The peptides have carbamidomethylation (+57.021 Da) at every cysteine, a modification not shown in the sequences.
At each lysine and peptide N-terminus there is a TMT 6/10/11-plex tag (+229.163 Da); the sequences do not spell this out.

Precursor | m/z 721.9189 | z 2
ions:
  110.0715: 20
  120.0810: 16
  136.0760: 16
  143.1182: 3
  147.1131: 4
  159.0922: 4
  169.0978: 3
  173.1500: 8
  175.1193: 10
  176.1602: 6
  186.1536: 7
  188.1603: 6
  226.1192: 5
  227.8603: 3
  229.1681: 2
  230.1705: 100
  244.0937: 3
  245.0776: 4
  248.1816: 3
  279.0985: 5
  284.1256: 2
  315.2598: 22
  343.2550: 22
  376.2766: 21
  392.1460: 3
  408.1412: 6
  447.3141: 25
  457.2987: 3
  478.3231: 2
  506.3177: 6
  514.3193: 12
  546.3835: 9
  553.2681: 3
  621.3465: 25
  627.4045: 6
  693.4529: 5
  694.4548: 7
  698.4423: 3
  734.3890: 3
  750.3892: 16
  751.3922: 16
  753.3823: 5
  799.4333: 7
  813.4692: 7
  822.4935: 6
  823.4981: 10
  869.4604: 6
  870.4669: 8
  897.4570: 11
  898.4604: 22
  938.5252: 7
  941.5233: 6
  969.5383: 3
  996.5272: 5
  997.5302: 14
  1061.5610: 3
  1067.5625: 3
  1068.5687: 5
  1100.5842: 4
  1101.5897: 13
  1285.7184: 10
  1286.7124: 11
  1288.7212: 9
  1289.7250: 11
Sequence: IYDEFVAK
Conf.: confident
Modified residues: only the fixed ones | Molecular formula: C63[13C]8H109N11[15N]2O18 | Calculated monoisotopic mass: 1441.8223 Da | Error: +0.7 ppm | Explained intensity: 52% | Backbone bonds with an ion: 7 of 7 | Neutral mass: 1441.823 Da | Order taken from the database: none
What each peak is: [(120.08, "imm F"), (136.08, "imm Y"), (230.17, "whole tag"), (315.26, "a1"), (343.26, "b1"), (376.28, "y1"), (392.15, "internal DEF"), (408.14, "internal YDE"), (447.31, "y2"), (478.32, "a2"), (506.32, "b2"), (546.38, "y3"), (621.35, "b3"), (693.45, "y4"), (750.39, "b4"), (822.49, "y5"), (869.46, "a5"), (897.46, "b5"), (996.53, "b6"), (1067.56, "b7"), (1100.58, "y7")]

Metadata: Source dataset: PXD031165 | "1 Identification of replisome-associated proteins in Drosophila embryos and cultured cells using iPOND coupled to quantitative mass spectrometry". The origin of the sample is Drosophila melanogaster. Sample conditions: extract: iPOND streptavidin pull-down of EdU-labelled nascent chromatin; multiplexed conditions: EdU pulse and thymidine chase replicates. Peptides were generated by digestion with trypsin. The peptide ions were fragmented by HCD.